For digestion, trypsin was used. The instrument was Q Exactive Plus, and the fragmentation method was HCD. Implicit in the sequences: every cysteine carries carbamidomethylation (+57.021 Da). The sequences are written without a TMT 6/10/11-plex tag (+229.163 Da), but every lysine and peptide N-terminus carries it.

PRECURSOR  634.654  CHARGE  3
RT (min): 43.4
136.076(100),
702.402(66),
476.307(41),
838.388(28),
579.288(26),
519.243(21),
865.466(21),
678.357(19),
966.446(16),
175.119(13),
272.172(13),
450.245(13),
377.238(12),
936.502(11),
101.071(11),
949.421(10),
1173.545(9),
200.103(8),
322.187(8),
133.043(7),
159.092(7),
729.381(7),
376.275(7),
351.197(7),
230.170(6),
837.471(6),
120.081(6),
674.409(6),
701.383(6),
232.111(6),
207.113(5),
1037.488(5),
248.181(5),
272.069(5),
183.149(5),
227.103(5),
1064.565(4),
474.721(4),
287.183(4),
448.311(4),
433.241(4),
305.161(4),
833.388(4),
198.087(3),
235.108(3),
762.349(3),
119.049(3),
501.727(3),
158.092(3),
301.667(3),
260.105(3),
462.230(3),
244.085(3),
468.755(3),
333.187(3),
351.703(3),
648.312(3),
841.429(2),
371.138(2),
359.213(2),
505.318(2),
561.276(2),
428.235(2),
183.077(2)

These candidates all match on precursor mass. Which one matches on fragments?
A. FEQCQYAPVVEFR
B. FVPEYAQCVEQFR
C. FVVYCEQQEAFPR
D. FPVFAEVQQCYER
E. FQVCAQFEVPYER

Option B: FVPEYAQCVEQFR. Matching the b and y ions to the spectrum gives 3 for A, 15 for B, 4 for C, 2 for D and 2 for E.

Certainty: almost certain
Fragment assignments: 175.119: y1 +R | 322.187: y2 +F | 450.245: y3 +Q | 579.288: y4 +E | 678.357: y5 +V | 838.388: y6 +C | 966.446: y7 +Q | 1037.488: y8 +A | 519.243: y8^2 | 377.238: b1 +F | 476.307: b2 +V | 702.402: b4 +PE | 865.466: b5 +Y | 936.502: b6 +A | 1064.565: b7 +Q | 158.092: y1-17 | 305.161: y2-17 | 561.276: y4-18 | 949.421: y7-17 | 474.721: y7-18^2 | 448.311: a2 | 674.409: a4 | 837.471: a5 | 200.103: int(AQ) | 207.113: int(YA-28) | 227.103: int(PE) | 232.111: int(CV-28) | 235.108: int(YA) | 260.105: int(CV) | 101.071: imm(Q) | 120.081: imm(F) | 133.043: imm(C(cam)) | 136.076: imm(Y) | 230.170: intact tag